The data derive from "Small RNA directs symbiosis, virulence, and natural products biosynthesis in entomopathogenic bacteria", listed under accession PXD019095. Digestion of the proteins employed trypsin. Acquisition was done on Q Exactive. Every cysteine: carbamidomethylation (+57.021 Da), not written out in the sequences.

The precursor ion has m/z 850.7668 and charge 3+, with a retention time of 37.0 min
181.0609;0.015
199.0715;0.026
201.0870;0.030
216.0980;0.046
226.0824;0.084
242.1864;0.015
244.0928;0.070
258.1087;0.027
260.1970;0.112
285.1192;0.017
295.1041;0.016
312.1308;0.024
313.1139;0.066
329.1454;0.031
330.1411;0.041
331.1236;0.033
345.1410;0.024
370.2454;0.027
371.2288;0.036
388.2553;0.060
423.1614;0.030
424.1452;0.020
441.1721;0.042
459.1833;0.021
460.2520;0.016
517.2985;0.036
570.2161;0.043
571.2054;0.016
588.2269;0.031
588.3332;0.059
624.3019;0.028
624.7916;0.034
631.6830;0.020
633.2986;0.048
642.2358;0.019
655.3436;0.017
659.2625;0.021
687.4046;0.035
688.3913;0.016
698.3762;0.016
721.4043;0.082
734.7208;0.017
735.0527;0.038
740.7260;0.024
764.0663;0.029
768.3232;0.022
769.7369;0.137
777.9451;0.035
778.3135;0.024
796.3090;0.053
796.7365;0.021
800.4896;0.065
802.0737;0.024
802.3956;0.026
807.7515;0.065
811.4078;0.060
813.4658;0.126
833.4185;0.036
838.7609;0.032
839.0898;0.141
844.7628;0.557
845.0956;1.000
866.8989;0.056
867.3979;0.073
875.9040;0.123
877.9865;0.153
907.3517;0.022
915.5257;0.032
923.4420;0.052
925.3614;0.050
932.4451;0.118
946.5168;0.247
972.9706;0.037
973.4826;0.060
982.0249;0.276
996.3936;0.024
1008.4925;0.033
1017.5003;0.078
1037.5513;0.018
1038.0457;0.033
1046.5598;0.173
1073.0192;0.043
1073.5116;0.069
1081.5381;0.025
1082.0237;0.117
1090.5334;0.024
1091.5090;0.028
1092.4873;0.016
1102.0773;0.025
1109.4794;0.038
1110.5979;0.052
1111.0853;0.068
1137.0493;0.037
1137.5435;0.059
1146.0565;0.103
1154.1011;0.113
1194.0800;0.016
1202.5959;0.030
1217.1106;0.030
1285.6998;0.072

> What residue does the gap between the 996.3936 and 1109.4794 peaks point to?
With a residue mass of 113.0841, leucine or isoleucine (L/I) matches the gap of 113.0858.

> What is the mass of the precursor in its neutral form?
(m/z − 1.00728) × 3 = 2549.279 Da.

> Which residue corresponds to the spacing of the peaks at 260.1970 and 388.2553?
A gap of 128.0583 fits glutamine (Q), residue mass 128.0586.

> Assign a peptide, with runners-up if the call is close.
1. ENSQEAHEAIRPSSVDIVAEQLK 99%

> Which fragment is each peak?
{"EA internal": 201.0870, "a2": 216.0980, "b2-H2O": 226.0824, "y2-H2O": 242.1864, "b2": 244.0928, "QE internal": 258.1087, "y2": 260.1970, "NSQ-H2O internal": 312.1308, "b3-H2O": 313.1139, "QEA internal": 329.1454, "NSQ internal": 330.1411, "b3": 331.1236, "SQE internal": 345.1410, "y3-H2O": 370.2454, "y3-NH3": 371.2288, "y3": 388.2553, "b4-H2O": 441.1721, "b4": 459.1833, "y4": 517.2985, "b5-H2O": 570.2161, "b5-NH3": 571.2054, "b5": 588.2269, "y5": 588.3332, "b11-NH3^2+": 624.7916, "b11^2+": 633.2986, "b6-NH3": 642.2358, "b6": 659.2625, "y6": 687.4046, "y13^2+": 721.4043, "y20^3+": 740.7260, "y21^3+": 769.7369, "y14^2+": 777.9451, "b7-H2O": 778.3135, "y7": 800.4896, "y22^3+": 807.7515, "y15^2+": 813.4658, "parent-H2O^3+": 844.7628, "parent-NH3^3+": 845.0956, "b16-H2O^2+": 866.8989, "b16-NH3^2+": 867.3979, "b16^2+": 875.9040, "y16^2+": 877.9865, "b8-H2O": 907.3517, "y8": 915.5257, "b17-H2O^2+": 923.4420, "b8": 925.3614, "b17^2+": 932.4451, "y17^2+": 946.5168, "b18-H2O^2+": 972.9706, "b18-H2O^2+ iso1": 973.4826, "y18^2+": 982.0249, "b9": 996.3936, "b19-H2O^2+": 1008.4925, "b19^2+": 1017.5003, "y19-H2O^2+": 1037.5513, "y19-NH3^2+": 1038.0457, "y19^2+": 1046.5598, "b20-H2O^2+": 1073.0192, "b20-NH3^2+": 1073.5116, "b20^2+": 1082.0237, "y20-NH3^2+": 1102.0773, "b10": 1109.4794, "y20^2+": 1110.5979, "y20^2+ iso1": 1111.0853, "b21-H2O^2+": 1137.0493, "b21-NH3^2+": 1137.5435, "b21^2+": 1146.0565, "y21^2+": 1154.1011, "b22-NH3^2+": 1194.0800, "b22^2+": 1202.5959, "y12": 1285.6998}